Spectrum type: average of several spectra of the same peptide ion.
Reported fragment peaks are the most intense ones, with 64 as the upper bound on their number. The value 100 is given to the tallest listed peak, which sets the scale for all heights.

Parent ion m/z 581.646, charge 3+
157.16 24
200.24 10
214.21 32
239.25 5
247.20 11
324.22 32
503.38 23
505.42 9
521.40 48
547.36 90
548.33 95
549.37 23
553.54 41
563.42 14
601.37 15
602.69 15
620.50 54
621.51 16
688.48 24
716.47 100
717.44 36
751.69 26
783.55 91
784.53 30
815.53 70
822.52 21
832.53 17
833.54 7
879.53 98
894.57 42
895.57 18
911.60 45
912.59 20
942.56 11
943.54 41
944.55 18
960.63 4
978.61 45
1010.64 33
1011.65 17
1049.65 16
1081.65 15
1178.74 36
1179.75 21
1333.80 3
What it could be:
- QLGEHPAVQYVQVFK	confident
Modified residues: none
Monoisotopic mass: 1741.9152 Da
Cleavages seen: 8 of 14
Peak annotations:
ion	m/z
b13-18^2	716.47
b5-17	548.33
y6	783.55
b5-18	547.36
y5	620.50
y4	521.40
y7	911.60
b10-18^2	553.54
y10	1178.74
y8	1010.64
a2	214.21
y6+i	784.53
y13^2	751.69
b5-17+i	549.37
y4-18	503.38
y10+i	1179.75
y7+i	912.59
y8+i	1011.65
b8	832.53
y5+i	621.51
y9	1081.65
b9-18	942.56
b8+i	833.54
b9	960.63
b12-17	1333.80

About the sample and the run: Sample source (organism): Zea mays. Method used for fragmentation: HCD. Fragment m/z values are accurate only to about 0.5.